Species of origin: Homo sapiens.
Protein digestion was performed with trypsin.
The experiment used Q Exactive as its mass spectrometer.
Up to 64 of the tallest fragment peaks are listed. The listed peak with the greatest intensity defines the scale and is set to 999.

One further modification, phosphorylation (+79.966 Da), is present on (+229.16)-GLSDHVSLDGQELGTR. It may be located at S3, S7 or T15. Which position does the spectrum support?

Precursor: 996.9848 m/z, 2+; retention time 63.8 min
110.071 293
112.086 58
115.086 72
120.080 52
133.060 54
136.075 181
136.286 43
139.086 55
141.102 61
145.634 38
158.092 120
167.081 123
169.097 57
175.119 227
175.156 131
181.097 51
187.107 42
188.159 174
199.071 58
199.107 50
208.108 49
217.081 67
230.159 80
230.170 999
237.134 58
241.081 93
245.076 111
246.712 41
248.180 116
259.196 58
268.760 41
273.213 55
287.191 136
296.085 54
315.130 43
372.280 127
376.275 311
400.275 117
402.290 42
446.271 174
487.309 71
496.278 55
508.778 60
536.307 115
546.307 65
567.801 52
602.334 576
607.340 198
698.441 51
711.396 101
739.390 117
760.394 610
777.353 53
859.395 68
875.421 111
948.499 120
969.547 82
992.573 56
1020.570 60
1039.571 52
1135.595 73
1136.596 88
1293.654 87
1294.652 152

site: S7 | peptide: (+229.16)-GLSDHVS(+79.97)LDGQELGTR. S7 fits b_3 at 487.309, b_4 at 602.334 and b_5 at 739.390; the alternative, S3, fails to. The evidence from y_4 at 446.271, y_7 at 760.394 and y_8 at 875.421 fits S7 and not T15.

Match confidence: 99%
Marked peaks:
230.170: tag ion
760.394: y_7
602.334: b_4
110.071: imm H
175.119: y_1
446.271: y_4
287.191: b_1
372.280: a_2
158.092: y_1-NH3
739.390: b_5
400.275: b_2
875.421: y_8
711.396: a_5
1136.596: b_9-H3PO4 isotope
1293.654: y_12-H3PO4
1135.595: b_9-H3PO4
487.309: b_3
859.395: b_14++
1020.570: b_8-H3PO4
259.196: a_1
112.086: imm R-NH3
315.130: internal GQE